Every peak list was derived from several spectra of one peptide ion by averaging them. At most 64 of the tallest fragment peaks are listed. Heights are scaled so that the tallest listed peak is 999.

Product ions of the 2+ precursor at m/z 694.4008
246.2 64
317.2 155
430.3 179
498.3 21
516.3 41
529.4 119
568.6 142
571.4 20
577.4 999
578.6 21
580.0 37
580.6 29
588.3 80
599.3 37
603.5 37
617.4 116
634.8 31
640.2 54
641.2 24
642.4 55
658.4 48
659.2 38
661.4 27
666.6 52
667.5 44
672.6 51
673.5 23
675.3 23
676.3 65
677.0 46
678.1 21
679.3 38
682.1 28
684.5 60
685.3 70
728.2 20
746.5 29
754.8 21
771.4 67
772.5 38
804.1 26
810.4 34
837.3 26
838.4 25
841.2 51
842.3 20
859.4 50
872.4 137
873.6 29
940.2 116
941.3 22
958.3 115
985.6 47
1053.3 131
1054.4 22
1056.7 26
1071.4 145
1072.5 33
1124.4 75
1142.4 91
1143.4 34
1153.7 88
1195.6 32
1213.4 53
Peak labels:
246.2  y2 +AR
317.2  y3 +A
430.3  y4 +L
529.4  y5 +V
642.4  y6 +L
771.4  y7 +E
872.4  y8 +T
985.6  y9 +L
1056.7  y10 +A
1153.7  y11 +P
577.4  y11(2+)
516.3  b5
617.4  b6 +T
746.5  b7 +E
859.4  b8 +L
958.3  b9 +V
1071.4  b10 +L
1142.4  b11 +A
568.6  y11-18(2+)
498.3  b5-18
599.3  b6-18
1195.6  b12-18
772.5  y7 M+1
873.6  y8 M+1
1072.5  b10 M+1
1143.4  b11 M+1
Match: SFPALTELVLAAR (0.99)
Formula: C64H106N16O18 | Bond coverage: 10 of 12

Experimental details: Material from Rattus norvegicus was analysed. Tandem mass spectra were obtained by CID. Expect fragment mass errors of up to 0.5 m/z.